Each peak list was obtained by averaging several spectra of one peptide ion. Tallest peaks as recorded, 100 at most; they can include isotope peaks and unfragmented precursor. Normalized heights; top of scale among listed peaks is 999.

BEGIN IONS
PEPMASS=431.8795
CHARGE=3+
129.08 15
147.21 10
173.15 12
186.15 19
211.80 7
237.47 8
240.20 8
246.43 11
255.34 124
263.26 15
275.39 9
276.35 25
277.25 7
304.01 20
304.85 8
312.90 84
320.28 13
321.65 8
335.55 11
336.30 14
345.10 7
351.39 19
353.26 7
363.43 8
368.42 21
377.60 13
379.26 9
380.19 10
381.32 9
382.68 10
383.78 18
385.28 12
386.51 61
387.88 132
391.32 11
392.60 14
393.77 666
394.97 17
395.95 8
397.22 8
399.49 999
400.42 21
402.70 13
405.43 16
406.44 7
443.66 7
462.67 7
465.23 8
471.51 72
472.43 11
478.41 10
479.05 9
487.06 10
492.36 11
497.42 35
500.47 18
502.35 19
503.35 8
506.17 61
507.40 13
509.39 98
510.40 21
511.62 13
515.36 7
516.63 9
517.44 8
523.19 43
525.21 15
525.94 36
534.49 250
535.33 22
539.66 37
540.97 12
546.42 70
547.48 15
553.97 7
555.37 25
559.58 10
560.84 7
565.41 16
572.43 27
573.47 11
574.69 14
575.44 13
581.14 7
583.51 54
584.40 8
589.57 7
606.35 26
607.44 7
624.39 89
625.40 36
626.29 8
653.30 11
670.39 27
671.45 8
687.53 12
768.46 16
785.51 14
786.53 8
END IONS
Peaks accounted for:
* 509.39 = y(4)
* 624.39 = y(5) +D
* 312.90 = y(5)++
* 386.51 = y(6)++ +F
* 471.51 = y(8)++ +LG
* 583.51 = y(10)++ +GS[Phospho]
* 523.19 = b(5)
* 670.39 = b(6) +F
* 606.35 = y(5)-H2O
* 534.49 = y(10)-H3PO4++
* 368.42 = b(4)-H3PO4
* 572.43 = b(6)-H3PO4
* 387.88 = b(8)-H3PO4++
* 255.34 = y(4)++ or b(3)-H3PO4
* 399.49 = precursor-H3PO4+++
* 573.47 = b(6)-H3PO4 iso1
* 607.44 = y(5)-H2O iso1
* 625.40 = y(5) iso1
* 671.45 = b(6) iso1
Sequences that fit:
1. KGS[Phospho]LGFDSFKK - 99%
Order taken from the database: G2-S3, L4-G5, S8-K11

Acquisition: The sample originates from Plasmodium falciparum. Dissociation method: CID. MS2 resolution: low (0.5 m/z tolerance).